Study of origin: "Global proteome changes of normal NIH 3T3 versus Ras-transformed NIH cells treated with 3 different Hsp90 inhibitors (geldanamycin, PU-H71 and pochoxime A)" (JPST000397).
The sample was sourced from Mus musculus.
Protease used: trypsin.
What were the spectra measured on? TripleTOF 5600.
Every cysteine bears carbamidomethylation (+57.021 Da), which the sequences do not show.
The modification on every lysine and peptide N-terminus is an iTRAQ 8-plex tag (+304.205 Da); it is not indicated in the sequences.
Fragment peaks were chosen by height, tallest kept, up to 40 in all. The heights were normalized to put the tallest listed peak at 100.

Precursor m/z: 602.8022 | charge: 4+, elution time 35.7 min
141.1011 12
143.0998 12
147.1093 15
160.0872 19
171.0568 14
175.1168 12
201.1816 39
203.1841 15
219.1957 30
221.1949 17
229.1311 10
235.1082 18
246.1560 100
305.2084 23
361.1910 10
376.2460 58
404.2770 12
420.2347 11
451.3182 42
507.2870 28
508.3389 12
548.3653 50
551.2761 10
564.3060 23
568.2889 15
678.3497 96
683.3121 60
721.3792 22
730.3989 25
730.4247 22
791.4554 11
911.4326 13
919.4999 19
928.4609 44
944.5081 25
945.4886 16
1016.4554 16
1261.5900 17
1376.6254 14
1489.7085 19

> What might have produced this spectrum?
AMGNLQIDFADPQRADDAR - 99%

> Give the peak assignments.
246.1560: y2+
678.3497: b4+
683.3121: PQRADD internal
376.2460: b1+
928.4609: y8+
507.2870: b2+
564.3060: b3+
919.4999: b6+
1489.7085: y13+
1261.5900: y11+
1376.6254: y12+
911.4326: y8-NH3+
175.1168: y1+
229.1311: y2-NH3+

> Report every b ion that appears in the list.
b1, b2, b3, b4 and b6.

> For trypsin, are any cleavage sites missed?
1, located after R14.

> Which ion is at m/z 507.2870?
Peak m/z 507.2870 -> b2+: the first 2 residues (AM), charge 1+.

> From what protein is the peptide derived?
Guanine nucleotide-binding protein G(i) subunit alpha-2 (Gnai2, P08752), residues 87 to 105.